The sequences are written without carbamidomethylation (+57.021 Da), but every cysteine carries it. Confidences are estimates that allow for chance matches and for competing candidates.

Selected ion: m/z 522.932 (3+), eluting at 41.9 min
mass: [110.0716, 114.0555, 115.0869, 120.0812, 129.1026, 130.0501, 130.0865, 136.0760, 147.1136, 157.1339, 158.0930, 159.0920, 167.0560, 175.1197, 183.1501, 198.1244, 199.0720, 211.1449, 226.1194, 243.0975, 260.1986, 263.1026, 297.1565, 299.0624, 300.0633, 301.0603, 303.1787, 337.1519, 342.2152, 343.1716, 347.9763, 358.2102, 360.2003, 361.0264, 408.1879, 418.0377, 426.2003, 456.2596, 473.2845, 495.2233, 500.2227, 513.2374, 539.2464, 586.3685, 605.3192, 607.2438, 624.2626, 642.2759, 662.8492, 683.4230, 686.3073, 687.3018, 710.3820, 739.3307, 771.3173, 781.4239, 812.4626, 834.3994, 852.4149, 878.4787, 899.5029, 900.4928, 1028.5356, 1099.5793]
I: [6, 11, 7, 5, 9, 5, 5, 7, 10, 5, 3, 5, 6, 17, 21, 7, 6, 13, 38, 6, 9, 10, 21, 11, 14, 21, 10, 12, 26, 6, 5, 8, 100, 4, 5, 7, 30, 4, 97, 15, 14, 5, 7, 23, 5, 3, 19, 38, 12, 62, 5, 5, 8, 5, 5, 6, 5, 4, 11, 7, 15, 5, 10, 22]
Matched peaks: 360.2003 = y(4), 473.2845 = y(5), 683.4230 = y(7), 642.2759 = int. PQAESE, 226.1194 = int. PQ, 426.2003 = int. EPQA, 342.2152 = y(7)++, 586.3685 = y(6), 1099.5793 = y(11), 183.1501 = int. PL-CO, 297.1565 = int. PQA, 175.1197 = y(1), 899.5029 = y(9), 211.1449 = int. PL, 662.8492 = y(13)++, 114.0555 = b(1), 303.1787 = y(3), 1028.5356 = y(10), 198.1244 = int. PQ-CO, 539.2464 = b(5), 343.1716 = y(4)-NH3, 243.0975 = b(2), 605.3192 = y(12)-H2O++, 812.4626 = y(8), 456.2596 = y(5)-NH3, 158.0930 = y(1)-NH3
What it could be:
  [Acetyl]-AEPQAESEPLLGGAR: 0.99
Modified residues: acetylation on the N-terminus
Formula: C66H107N19O25
Calculated monoisotopic mass: 1565.7686 Da
Intensity explained: 67%
Bonds covered: 12 of 14
Protein's organism: Homo sapiens
Measured neutral mass: 1565.774 Da

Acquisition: The sample material stems from Homo sapiens. The digestion used trypsin. Spectra were acquired by HCD fragmentation.